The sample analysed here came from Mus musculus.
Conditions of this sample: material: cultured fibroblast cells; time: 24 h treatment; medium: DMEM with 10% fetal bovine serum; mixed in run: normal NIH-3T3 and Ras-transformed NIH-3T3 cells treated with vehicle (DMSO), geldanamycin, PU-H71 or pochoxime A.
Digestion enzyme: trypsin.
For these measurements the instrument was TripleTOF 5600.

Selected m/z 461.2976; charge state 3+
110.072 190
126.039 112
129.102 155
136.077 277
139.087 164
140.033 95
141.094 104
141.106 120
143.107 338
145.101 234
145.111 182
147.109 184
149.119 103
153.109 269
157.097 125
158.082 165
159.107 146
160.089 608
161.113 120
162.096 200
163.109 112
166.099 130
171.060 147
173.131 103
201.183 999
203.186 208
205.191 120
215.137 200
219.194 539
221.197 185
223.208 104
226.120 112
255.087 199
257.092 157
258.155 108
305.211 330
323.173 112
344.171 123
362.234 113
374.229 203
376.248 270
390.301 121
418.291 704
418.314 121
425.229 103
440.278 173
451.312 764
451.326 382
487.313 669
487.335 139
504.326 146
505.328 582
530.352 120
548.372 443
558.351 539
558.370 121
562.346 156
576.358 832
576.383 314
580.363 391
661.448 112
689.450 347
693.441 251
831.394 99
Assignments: 451.312 -> y1 +K[iTRAQ8plex] | 580.363 -> y2 +E | 693.441 -> y3 +L | 418.291 -> b1 +[iTRAQ8plex]-L | 505.328 -> b2 +S | 576.358 -> b3 +A | 689.450 -> b4 +I | 562.346 -> y2-H2O | 487.313 -> b2-H2O | 558.351 -> b3-H2O | 390.301 -> a1 | 548.372 -> a3 | 661.448 -> a4 | 305.211 -> whole tag
Candidate peptides:
- [iTRAQ8plex]-LSAILEK[iTRAQ8plex], very likely
- [iTRAQ8plex]-ISAIIEK[iTRAQ8plex], long shot
These differ only by I and L, which have the same mass.
Formula: C49[13C]14H112N14[15N]2O17; Monoisotopic mass: 1380.8802 Da; Mass error: -6.7 ppm